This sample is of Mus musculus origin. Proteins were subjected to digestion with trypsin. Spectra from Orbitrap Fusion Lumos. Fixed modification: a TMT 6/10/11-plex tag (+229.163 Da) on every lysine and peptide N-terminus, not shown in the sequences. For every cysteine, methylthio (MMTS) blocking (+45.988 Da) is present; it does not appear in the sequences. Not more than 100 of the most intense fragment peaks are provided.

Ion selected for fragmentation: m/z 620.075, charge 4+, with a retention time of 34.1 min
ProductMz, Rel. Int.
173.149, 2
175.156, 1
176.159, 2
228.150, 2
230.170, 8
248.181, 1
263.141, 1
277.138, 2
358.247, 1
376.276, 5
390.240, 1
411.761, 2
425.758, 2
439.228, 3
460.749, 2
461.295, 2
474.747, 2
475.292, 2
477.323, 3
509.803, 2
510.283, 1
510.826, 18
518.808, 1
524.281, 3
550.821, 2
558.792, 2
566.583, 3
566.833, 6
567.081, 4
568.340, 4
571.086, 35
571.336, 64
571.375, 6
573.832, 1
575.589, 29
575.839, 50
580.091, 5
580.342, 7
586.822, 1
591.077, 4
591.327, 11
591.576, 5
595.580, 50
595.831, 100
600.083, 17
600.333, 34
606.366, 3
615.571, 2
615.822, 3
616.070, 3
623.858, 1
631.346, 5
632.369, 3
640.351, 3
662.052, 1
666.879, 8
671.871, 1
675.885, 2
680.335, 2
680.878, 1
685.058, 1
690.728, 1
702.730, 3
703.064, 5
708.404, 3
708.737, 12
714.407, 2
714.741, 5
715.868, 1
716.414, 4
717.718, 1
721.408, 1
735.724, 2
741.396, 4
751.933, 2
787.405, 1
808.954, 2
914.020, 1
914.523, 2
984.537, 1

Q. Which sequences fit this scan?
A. S(ph)RPLNAVS(ph)QDGKETK (0.99)

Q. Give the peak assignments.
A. b2-H3PO4++ (228.150), intact tag (230.170), b2++ (277.138), y1+ (376.276), b5-H3PO4++ (390.240), b6-H3PO4++ (425.758), b5++ (439.228), b6++ (474.747), b7-H3PO4++ (475.292), y2+ (477.323), y5++ (510.826), b7++ (524.281), b8-H3PO4++ (558.792), y6++ (568.340), p-H3PO4++++ (595.580), p-H3PO4++++ iso1 (595.831), y3+ (606.366), p-H2O++++ (615.571), p-NH3++++ (615.822), p-NH3++++ iso1 (616.070), y7-NH3++ (623.858), y7++ (632.369), y8-H3PO4++ (666.879), b10-H3PO4++ (680.335), y8++ (715.868), y9-H3PO4++ (716.414), y10-H3PO4++ (751.933), y11-H3PO4++ (808.954), y13-H3PO4++ (914.020), y13-H3PO4++ iso1 (914.523)